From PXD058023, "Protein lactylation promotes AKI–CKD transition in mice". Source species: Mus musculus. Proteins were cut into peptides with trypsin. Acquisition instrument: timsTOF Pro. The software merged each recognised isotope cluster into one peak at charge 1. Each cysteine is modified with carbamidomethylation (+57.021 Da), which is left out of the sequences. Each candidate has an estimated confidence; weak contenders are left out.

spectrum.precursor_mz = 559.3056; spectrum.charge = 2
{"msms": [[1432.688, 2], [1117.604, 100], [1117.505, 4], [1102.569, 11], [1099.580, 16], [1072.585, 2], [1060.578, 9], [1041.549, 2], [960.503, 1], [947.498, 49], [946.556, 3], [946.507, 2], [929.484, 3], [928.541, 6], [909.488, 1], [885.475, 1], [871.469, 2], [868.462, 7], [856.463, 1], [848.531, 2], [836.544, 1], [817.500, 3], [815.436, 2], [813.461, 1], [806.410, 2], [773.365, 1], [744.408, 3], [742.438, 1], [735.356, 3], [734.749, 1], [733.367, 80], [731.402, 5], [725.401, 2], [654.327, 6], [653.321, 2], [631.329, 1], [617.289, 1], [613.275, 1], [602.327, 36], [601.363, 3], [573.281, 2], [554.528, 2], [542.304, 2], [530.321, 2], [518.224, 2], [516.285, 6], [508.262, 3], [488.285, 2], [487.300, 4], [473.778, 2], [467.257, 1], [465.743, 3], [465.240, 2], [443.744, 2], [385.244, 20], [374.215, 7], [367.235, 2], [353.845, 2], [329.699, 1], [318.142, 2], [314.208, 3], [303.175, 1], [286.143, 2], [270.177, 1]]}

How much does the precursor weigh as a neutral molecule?
1116.597 Da, which is the difference m/z − 1.00728 multiplied by 2.

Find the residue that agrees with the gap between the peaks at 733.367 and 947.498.
The step is 214.131; lysine (K) with hydroxyisobutyrylation has residue mass 214.132 and matches it.

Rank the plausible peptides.
GLK[hydroxyisobutyryl]MDLAQR (confidence 90%)

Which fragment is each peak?
1117.604 prec; 733.367 y6; 947.498 y7; 602.327 y5; 385.244 b3; 1060.578 y8; 374.215 y3; 516.285 b4; 487.300 y4; 929.484 y7-H2O; 465.743 y7-NH3 2+; 367.235 b3-H2O; 815.436 b7; 303.175 y2

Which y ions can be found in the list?
y2, y3, y4, y5, y6, y7 and y8.